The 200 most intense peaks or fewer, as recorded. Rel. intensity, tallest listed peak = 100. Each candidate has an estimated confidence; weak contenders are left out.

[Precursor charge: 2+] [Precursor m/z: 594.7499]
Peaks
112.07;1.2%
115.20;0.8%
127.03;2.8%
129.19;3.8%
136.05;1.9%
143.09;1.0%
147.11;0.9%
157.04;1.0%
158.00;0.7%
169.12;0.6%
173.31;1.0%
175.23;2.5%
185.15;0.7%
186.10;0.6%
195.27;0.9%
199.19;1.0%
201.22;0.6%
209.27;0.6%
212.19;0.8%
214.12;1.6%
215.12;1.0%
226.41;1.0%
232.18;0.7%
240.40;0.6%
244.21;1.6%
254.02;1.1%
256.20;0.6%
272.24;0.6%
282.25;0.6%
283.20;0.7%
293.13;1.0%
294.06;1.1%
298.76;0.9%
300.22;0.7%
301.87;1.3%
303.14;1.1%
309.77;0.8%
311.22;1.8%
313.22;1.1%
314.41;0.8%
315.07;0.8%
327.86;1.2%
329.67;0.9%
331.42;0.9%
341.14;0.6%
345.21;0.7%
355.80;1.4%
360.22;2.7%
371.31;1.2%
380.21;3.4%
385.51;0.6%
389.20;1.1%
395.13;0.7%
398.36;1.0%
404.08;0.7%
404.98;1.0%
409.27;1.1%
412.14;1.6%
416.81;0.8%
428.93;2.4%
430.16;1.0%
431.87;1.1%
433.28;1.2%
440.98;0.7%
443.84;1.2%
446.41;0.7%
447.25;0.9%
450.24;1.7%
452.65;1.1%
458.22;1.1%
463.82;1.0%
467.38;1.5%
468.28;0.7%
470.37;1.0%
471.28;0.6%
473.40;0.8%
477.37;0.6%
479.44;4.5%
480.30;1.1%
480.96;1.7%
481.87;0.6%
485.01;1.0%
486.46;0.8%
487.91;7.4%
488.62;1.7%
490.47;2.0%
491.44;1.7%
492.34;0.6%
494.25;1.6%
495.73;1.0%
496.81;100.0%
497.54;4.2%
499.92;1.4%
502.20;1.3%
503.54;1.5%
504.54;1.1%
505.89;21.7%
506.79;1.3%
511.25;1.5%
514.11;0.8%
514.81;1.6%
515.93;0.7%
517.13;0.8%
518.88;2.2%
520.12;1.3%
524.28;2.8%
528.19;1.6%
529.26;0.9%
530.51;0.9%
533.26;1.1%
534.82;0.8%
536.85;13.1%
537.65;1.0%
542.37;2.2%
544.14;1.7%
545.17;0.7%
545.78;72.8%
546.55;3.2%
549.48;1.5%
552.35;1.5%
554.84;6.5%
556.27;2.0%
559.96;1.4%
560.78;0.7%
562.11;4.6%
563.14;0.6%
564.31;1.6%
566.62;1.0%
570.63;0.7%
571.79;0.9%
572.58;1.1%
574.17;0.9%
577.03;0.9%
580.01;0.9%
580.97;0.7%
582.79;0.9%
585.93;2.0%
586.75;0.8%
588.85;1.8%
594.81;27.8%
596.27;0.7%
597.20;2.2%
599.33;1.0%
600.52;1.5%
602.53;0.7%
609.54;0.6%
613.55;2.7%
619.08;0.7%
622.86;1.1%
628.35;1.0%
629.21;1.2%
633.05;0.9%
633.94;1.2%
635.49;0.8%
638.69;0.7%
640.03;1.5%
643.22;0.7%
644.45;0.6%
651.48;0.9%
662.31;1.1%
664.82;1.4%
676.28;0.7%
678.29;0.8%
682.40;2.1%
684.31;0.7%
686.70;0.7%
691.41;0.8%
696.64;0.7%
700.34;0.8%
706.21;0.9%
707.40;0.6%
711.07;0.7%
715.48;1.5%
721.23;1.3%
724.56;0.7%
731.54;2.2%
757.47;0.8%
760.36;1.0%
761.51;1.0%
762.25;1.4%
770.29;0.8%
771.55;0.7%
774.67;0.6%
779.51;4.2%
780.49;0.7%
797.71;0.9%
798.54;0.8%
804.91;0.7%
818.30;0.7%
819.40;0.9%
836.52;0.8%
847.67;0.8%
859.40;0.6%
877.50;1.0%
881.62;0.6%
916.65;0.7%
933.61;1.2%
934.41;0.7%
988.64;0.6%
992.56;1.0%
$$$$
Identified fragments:
175.23,y1
360.22,y3
731.54,b7-H3PO4
129.19,a2
545.78,p-H3PO4²⁺
Putative peptide: GVGPT(+79.97)T(+79.97)RANR (0.95)
Mods: phosphorylation on T5 and phosphorylation on T6 | Formula: C41H75N17O20P2 | Calculated monoisotopic mass: 1187.4850 Da | Mass error: +0.2 ppm | Explained intensity: 18% | Bond coverage: 2 of 9 | Measured neutral mass: 1187.485 Da | Residues whose order the peaks leave open: G1-R7, A8-N9

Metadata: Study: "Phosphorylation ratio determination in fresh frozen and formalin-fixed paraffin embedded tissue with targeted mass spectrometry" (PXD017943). Sample source (organism): Homo sapiens. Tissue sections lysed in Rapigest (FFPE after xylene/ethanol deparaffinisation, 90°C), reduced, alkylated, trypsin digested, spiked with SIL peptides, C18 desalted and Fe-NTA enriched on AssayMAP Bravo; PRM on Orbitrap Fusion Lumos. Instrument of acquisition: Orbitrap Fusion Lumos. MS2 resolution: low (0.5 m/z tolerance).